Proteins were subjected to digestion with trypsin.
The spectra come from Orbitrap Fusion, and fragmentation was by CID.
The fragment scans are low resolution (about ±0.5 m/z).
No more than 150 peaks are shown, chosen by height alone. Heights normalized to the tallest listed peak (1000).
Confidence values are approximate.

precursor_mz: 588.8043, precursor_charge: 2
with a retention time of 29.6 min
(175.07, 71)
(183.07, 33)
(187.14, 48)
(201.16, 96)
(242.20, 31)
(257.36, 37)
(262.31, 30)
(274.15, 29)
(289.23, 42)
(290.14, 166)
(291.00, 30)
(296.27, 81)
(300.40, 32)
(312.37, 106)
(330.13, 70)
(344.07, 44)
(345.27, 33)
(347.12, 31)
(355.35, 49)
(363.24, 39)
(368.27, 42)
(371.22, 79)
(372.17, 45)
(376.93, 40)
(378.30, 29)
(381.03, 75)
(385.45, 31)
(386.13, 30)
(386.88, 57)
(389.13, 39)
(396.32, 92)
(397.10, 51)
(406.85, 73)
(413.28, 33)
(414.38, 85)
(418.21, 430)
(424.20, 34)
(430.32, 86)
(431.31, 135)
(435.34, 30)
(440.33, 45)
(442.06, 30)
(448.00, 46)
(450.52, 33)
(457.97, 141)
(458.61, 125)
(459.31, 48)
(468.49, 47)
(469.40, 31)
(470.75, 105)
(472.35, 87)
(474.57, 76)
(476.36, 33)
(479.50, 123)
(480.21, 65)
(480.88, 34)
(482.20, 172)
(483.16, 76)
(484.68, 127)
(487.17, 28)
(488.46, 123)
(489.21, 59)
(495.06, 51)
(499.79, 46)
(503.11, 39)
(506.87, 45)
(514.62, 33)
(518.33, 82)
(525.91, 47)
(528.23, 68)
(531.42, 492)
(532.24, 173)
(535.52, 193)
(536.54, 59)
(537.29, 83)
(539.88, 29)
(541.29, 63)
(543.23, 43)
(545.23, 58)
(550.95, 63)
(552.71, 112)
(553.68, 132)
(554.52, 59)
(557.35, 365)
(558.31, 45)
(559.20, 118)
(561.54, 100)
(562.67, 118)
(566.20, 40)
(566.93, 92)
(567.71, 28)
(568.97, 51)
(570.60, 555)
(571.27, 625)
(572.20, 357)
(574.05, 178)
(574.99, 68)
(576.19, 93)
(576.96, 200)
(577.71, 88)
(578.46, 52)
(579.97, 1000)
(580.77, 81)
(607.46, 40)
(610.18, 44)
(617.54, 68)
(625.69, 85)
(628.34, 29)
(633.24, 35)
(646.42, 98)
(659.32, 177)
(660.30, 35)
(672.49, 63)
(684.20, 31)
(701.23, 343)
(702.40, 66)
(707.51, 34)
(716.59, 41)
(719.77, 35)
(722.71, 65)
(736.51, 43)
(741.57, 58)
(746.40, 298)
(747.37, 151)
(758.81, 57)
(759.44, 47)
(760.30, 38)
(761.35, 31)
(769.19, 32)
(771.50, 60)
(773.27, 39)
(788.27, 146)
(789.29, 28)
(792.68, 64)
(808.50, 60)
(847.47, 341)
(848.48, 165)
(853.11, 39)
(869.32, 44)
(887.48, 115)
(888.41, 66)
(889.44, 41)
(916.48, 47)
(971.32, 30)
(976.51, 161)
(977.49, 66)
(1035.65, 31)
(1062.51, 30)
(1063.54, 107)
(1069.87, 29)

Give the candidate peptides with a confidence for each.
1. LSETSQLQDR, 0.99

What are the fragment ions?
y1: 175.07
b2: 201.16
y2: 290.14
b4-H2O: 413.28
y3: 418.21
b4: 431.31
b5: 518.33
y4: 531.42
y4 13C: 532.24
p-H2O++: 579.97
b6-H2O: 628.34
b6: 646.42
y5: 659.32
y5 13C: 660.30
y6: 746.40
y6 13C: 747.37
b7: 759.44
y7: 847.47
y7 13C: 848.48
b8: 887.48
b8 13C: 888.41
y8: 976.51
y8 13C: 977.49
y9: 1063.54

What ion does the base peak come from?
You are looking at p-H2O++ at m/z 579.97, which corresponds to the whole peptide after loss of water.